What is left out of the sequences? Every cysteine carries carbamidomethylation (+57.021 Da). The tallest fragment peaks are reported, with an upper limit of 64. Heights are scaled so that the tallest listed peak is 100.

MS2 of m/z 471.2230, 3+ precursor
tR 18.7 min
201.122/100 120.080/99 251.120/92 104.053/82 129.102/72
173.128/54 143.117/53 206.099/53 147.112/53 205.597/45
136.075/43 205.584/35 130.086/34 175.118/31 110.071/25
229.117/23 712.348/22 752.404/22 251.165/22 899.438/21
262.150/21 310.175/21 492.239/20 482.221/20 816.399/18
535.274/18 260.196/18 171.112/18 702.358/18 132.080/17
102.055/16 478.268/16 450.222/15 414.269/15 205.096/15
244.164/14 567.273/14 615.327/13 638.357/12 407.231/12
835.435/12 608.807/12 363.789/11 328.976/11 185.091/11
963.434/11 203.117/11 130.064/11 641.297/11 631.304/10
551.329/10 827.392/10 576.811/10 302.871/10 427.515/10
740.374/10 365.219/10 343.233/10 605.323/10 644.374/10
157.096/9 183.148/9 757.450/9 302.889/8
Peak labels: 147.112 is y1+; 260.196 is y2+; 407.231 is y3+; 478.268 is y4+; 615.327 is y5+; 702.358 is y6+; 816.399 is y7+; 963.434 is y8+; 482.221 is y8++; 567.273 is y10++; 129.102 is y1-H2O+; 130.086 is y1-NH3+; 343.233 is y3-CH4SO+; 414.269 is y4-CH4SO+; 551.329 is y5-CH4SO+; 638.357 is y6-CH4SO+; 752.404 is y7-CH4SO+; 899.438 is y8-CH4SO+; 450.222 is y8-CH4SO++; 535.274 is y10-CH4SO++; 251.120 is a2+; 104.053 is imm(M); 110.071 is imm(H); 120.080 is imm(F)
Peptide call: MFGLM(ox)NSHAM(ox)LK (99%)
Modified residues: oxidation on M5 and oxidation on M10
Error: +1.0 ppm
Intensity explained: 46%
Bond coverage: 9 of 11
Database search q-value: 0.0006
Protein: Basement membrane-specific heparan sulfate proteoglycan core protein (Hspg2, Q05793)
Neutral mass: 1410.647 Da
Order taken from the database: M1-F2, G3-L4

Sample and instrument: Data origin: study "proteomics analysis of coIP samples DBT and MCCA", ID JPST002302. Source organism: Mus musculus. Experimental condition: genotype: wild type; treatment: anti-DBT antibody pull-down. Enzymatic digestion was performed using trypsin. Spectra from Q Exactive, fragmentation method HCD.